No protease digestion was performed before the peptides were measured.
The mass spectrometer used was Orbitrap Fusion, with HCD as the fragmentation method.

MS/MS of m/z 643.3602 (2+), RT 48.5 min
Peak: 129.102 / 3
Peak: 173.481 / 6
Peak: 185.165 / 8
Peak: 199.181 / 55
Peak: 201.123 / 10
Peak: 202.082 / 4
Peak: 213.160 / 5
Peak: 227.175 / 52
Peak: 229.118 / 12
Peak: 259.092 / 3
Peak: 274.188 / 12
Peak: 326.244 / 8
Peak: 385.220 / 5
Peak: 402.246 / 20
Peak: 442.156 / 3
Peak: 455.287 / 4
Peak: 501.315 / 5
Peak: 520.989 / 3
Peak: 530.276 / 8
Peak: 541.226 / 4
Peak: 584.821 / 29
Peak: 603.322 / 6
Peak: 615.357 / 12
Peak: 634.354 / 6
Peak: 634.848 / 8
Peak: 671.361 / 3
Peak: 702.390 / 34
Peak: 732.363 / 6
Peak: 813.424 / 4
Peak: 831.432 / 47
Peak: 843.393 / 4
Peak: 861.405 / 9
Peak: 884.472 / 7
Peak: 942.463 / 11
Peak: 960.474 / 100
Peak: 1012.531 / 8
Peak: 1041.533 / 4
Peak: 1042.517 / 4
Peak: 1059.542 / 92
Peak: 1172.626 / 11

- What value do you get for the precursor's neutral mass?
  With 1.00728 as the proton mass, (m/z − 1.00728) × 2 = 1284.706 Da.

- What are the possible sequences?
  {"ILVEESNVQRV": 0.99}

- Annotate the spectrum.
  y8 (960.474); y9 (1059.542); a2 (199.181); b2 (227.175); y7 (831.432); y6 (702.390); b10 2+ (584.821); y3 (402.246); y2 (274.188); y5 (615.357); internal-VE (229.118); y8-H2O (942.463); y10 (1172.626); internal-VE-CO (201.123); y9 2+ (530.276); prec-NH3 2+ (634.848); b3 (326.244); b9 (1012.531); internal-LV-CO (185.165); b8 (884.472); prec-H2O 2+ (634.354); y3-NH3 (385.220); y4 (501.315); internal-LV (213.160); internal-SN (202.082); y9-NH3 (1042.517); b4 (455.287); y7-H2O (813.424); y9-H2O (1041.533); internal-EE (259.092); b6 (671.361)

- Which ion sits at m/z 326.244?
  Ion: b3. m/z: 326.244. Corresponds to the first 3 residues (ILV), charge 1+.

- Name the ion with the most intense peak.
  The peak at m/z 960.474 is the ion y8, which here means the last 8 residues (EESNVQRV), charge 1+.

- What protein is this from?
  Serine/threonine-protein phosphatase 4 catalytic subunit (PPP4C, P60510), residues 35 to 45.

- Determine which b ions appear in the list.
  b2, b3, b4, b6, b8, b9 and b10.